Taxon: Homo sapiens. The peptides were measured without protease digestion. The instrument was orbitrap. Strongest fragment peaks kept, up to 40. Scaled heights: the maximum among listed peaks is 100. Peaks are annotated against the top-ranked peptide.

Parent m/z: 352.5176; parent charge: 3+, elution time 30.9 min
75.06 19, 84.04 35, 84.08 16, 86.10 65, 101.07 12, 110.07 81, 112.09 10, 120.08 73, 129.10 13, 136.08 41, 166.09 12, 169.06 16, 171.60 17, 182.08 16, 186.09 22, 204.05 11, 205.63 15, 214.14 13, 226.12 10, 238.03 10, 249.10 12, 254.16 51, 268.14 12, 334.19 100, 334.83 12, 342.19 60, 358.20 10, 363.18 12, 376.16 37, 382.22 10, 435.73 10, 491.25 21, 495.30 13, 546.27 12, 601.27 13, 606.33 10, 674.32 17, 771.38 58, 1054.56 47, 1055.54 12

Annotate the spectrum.
182.08 y1, 376.16 y3, 601.27 y5, 435.73 y7++, 186.09 b2, 342.19 b3, 171.60 b3++, 491.25 y8-NH3++, 169.06 b2-NH3, 1055.54 precursor, 363.18 PQH internal, 495.30 QRLP internal, 84.04 immonium Q-NH3, 86.10 immonium L/I, 101.07 immonium Q, 110.07 immonium H, 112.09 immonium R-NH3, 136.08 immonium Y

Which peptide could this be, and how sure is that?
{"GQRLPQHGY": "99%"}

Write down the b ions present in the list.
b2 and b3.

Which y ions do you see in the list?
y1, y3, y5 and y7.

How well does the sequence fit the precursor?
The calculated value is m/z 352.5176, and the resulting error is +0.1 ppm.